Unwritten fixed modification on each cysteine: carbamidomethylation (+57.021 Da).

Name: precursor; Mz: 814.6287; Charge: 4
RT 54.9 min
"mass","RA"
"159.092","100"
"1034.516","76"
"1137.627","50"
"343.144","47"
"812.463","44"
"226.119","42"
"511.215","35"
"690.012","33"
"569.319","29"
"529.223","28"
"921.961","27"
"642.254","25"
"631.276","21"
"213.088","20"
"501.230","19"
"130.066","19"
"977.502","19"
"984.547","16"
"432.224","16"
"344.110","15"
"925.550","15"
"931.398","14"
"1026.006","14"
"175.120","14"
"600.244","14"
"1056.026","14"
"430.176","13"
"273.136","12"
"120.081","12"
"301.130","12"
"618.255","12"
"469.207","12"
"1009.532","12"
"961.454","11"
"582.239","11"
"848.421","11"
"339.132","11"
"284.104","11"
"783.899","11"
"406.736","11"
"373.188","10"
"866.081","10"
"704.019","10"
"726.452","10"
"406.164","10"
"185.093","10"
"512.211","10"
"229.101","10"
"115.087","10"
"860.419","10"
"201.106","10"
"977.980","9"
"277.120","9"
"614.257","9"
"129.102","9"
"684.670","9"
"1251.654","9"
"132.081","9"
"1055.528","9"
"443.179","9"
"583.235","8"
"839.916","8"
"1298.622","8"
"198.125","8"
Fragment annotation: y7 812.463 | y7(2+) 406.736 | y8 +L 925.550 | y10 +PD 1137.627 | y10(2+) 569.319 | y13(2+) +EWN 783.899 | y14(2+) +E 848.421 | y15(2+) +F 921.961 | y17(2+) +PQ 1034.516 | y17(3+) 690.012 | y21(2+) 1298.622 | y21(3+) 866.081 | b6 529.223 | y1-18 129.102 | y14-17(2+) 839.916 | y17-17(2+) 1026.006 | b2-18 213.088 | b6-18 511.215 | b7-18 642.254 | a6 501.230 | internal PQ-28 198.125 | internal MP-28 201.106 | internal PQ 226.119 | internal MP 229.101 | internal NW-28 273.136 | internal FE 277.120 | internal NW 301.130 | internal PMN 343.144 | internal PQF 373.188 | internal FEE 406.164 | internal PQFEE 631.276 | imm F 120.081 | imm W 159.092
Candidate: [Acetyl]-STSGPGMPMNWPQFEEWNPDLPHTTTKK, probability 90%
Modified residues: acetylation on the N-terminus | Formula: C145H211N37O45S2 | Backbone bonds with an ion: 9 of 27 | From protein: Protein kinase C and casein kinase substrate in neurons protein 1 (PACSIN1, Q9BY11) | Location: 289-316 | Neutral mass: 3254.486 Da | Stretches of unproven order: S1-G6, P8-W11, P12-Q13, E16-N18, P19-D20, P22-K28

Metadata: The sample comes from Homo sapiens. Protein digestion was performed with trypsin. Precursor fragmentation: HCD.